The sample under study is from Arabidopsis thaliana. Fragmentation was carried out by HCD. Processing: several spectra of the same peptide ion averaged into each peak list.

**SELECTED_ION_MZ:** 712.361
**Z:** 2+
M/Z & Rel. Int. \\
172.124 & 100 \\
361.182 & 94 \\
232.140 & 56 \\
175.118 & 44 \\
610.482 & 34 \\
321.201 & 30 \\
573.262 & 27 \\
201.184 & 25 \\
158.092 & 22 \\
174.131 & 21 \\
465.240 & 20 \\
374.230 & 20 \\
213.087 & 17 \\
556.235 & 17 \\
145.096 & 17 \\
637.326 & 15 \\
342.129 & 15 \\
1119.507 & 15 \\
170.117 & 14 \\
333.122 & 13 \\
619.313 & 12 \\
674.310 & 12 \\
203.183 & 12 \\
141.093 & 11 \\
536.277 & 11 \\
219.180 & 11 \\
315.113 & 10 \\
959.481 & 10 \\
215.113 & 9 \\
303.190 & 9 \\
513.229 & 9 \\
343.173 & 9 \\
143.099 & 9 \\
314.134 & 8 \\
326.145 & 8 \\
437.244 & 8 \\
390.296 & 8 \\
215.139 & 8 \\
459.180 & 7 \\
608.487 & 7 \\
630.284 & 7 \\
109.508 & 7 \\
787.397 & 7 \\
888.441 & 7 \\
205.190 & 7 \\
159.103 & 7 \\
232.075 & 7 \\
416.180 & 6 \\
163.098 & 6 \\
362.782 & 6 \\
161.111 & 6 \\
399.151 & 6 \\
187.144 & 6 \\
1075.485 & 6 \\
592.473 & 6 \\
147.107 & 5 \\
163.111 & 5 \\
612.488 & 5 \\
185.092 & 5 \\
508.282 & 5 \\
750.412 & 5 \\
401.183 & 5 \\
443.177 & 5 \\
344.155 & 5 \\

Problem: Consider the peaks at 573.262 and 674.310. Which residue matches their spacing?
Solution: The residue matching the gap of 101.048 is threonine (T), residue mass 101.048.

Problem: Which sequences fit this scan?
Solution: [iTRAQ8plex]-C[Carbamidomethyl]ATITPDEGR (confidence 99%)

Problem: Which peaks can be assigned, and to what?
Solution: 175.12 y1 | 232.14 y2 | 361.18 y3 | 573.26 y5 | 674.31 y6 | 787.40 y7 | 888.44 y8 | 959.48 y9 | 465.24 b1 | 536.28 b2 | 637.33 b3 | 750.41 b4 | 158.09 y1-NH3 | 215.11 y2-NH3 | 343.17 y3-H2O | 344.16 y3-NH3 | 459.18 y4-NH3 | 556.24 y5-NH3 | 619.31 b3-H2O | 437.24 a1 | 508.28 a2 | 185.09 internal-PD-CO | 187.14 internal-TI-CO | 213.09 internal-PD | 215.14 internal-TI | 314.13 internal-TPD | 342.13 internal-PDE | 399.15 internal-PDEG | 443.18 internal-TPDE

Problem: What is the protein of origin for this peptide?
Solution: Cytosolic isocitrate dehydrogenase [NADP] (CICDH, Q9SRZ6), residues 75 to 84 (other genes whose proteins hold it: 1).

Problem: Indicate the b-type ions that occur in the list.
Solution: b1, b2, b3 and b4.